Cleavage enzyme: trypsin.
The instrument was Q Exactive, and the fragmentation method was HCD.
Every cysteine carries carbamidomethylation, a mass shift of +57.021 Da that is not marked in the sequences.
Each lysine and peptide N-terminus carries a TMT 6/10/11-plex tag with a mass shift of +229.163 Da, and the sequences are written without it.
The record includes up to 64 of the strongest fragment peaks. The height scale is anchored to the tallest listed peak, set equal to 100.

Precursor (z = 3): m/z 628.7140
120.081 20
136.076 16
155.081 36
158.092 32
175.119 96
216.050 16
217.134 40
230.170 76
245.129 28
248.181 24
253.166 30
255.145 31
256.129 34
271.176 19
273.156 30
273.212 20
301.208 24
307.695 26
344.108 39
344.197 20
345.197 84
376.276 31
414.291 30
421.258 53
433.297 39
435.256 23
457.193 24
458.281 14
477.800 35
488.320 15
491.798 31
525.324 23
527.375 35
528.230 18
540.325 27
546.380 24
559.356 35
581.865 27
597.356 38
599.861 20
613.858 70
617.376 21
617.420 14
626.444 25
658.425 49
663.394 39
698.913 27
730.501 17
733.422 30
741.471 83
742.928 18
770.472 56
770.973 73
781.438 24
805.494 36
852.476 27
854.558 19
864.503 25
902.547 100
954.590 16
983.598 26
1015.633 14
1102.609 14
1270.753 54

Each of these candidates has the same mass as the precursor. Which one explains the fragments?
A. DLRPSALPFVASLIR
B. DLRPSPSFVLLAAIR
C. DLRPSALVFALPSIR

DLRPSALPFVASLIR, listed as A. Number of matched b and y ions: 18 for A, 6 for B and 10 for C.

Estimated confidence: confident, 99%
Fragment ions: y8 (902.547); y1 (175.119); b1 (345.197); intact tag (230.170); y14 2+ isotope (770.973); b9 2+ (613.858); y14 2+ (770.472); y12 (1270.753); y6 (658.425); int. PF-CO (217.134); b10 2+ (663.394); b3-NH3 (597.356); y7 (805.494); y5 (559.356); int. PSA (256.129); y1-NH3 (158.092); b7 2+ (491.798); b12-H2O 2+ (733.422); int. PF (245.129); b8 2+ (540.325); b11 2+ (698.913); b6-NH3 (852.476); b3 2+ (307.695); b5-NH3 (781.438); b6 2+ (435.256); int. PFV (344.197); imm F (120.081); y2-NH3 (271.176); y4 (488.320); b2 (458.281); y9 (1015.633)